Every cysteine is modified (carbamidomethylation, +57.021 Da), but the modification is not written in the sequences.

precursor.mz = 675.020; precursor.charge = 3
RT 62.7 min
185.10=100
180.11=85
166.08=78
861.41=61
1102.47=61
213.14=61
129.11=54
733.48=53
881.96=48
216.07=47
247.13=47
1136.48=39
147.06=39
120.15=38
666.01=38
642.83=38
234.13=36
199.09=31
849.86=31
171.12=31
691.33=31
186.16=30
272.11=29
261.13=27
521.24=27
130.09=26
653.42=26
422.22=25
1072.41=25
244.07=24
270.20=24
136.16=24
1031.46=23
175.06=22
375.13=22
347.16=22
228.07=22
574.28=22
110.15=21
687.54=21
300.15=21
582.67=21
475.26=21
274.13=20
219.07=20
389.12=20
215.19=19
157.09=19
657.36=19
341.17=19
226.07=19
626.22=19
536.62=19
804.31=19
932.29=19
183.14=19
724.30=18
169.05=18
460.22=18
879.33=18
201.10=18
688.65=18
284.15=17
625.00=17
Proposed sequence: LM[Oxidation]SGEIKGDQDM[Oxidation]ILLLSK, fairly high, 90%
Mods: oxidation on M2 and oxidation on M12 | Monoisotopic mass: 2022.0377 Da | Bond coverage: 6 of 17 | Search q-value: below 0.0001
Ions assigned:
  147.06 y1+
  234.13 y2+
  347.16 y3+
  460.22 y4+
  625.00 y11++
  881.96 y16++
  261.13 b2+
  129.11 y1-H2O+

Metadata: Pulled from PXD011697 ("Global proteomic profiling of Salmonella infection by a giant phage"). Species sampled: Salmonella phage SPN3US. Sample details: material: cells; medium: M9CA medium with glucose. Protein cleavage by trypsin. Data acquired on Orbitrap Fusion Lumos. Low-resolution MS/MS; allow 0.5 m/z on fragment masses.